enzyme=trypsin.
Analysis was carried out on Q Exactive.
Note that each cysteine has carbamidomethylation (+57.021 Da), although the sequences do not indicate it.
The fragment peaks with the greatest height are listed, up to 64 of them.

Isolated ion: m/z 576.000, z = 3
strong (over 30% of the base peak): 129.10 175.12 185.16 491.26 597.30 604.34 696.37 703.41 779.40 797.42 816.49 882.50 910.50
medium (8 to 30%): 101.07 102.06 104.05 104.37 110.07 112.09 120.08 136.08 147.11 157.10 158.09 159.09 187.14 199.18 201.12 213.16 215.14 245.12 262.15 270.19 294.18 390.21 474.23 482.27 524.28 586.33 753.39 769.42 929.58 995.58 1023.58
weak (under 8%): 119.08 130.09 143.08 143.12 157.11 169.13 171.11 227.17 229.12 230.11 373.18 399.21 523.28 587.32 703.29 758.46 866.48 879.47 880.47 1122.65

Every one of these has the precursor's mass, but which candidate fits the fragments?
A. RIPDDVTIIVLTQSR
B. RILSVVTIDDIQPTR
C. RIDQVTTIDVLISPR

Answer: A
The b and y ion matches total 17 for A, 2 for B and 2 for C.

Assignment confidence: high
Identified fragments:
imm. Q 101.07
imm. R-NH3 112.09
y1-H2O 157.11
y1-NH3 158.09
y1 175.12
int. IV-CO 185.16
int. TI-CO 187.14
int. II-CO 199.18
int. VT 201.12
int. IV 213.16
int. TI 215.14
int. II 227.17
int. TQ 230.11
y2-NH3 245.12
y2 262.15
b2 270.19
y3-NH3 373.18
y3 390.21
b7++ 399.21
y4-NH3 474.23
b4 482.27
y4 491.26
y5-H2O 586.33
y5-NH3 587.32
b5 597.30
y5 604.34
b6 696.37
y6 703.41
a7 769.42
b7-H2O 779.40
b7 797.42
y7 816.49
a8 882.50
b8 910.50
y8 929.58
a9 995.58
b9 1023.58
b10 1122.65